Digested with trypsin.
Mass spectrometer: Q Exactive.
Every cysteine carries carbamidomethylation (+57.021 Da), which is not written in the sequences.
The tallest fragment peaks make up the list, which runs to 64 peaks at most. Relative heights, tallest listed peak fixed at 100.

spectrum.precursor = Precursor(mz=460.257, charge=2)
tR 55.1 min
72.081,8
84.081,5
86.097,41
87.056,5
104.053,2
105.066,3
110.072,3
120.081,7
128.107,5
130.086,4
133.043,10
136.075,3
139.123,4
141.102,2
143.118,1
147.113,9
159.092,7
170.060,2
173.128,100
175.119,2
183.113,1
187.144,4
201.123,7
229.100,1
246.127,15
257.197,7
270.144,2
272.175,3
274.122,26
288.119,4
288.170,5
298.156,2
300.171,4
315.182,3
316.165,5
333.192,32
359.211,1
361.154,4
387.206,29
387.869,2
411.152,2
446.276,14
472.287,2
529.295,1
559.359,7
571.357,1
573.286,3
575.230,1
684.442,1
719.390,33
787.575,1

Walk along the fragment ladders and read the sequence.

Precursor m/z 460.257 at 2+ works out to 918.499 Da neutral mass.

y ladder as read from the C-terminus, with water plus a proton (19.018) as the base:
y1 147.113: +128.095 = K
y2 333.192: +186.079 = W
y3 446.276: +113.084 = L/I
y4 559.359: +113.083 = L/I
y5 719.390: +160.031 = C(+57.02)
Going from the last y ion to the whole peptide (MH+): 200.12 = perhaps L/I + S, or T + V (order unknown)

b fragments, read from the N-terminus, starting with one proton (1.007):
b2 201.123: +200.116 = perhaps L/I + S, or T + V (order unknown)
b3 361.154: +160.031 = C(+57.02)

What the steps support is <gap 200.116>CLLWK; they leave the rest open. Read L as L or I.

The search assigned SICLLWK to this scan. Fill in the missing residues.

Gap 200.116 -> SI (200.116)
Whole peptide: calculated 918.500 Da, measured 918.499.

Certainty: near certain
Matched peaks:
- 147.113: y_1
- 333.192: y_2
- 446.276: y_3
- 559.359: y_4
- 719.390: y_5
- 201.123: b_2
- 361.154: b_3
- 130.086: y_1-NH3
- 315.182: y_2-H2O
- 316.165: y_2-NH3
- 183.113: b_2-H2O
- 173.128: a_2
- 246.127: internal IC-CO
- 272.175: internal LW-CO
- 274.122: internal IC
- 300.171: internal LW
- 387.206: internal ICL
- 573.286: internal CLLW
- 84.081: immonium K-NH3
- 86.097: immonium L/I
- 133.043: immonium C(cam)
- 159.092: immonium W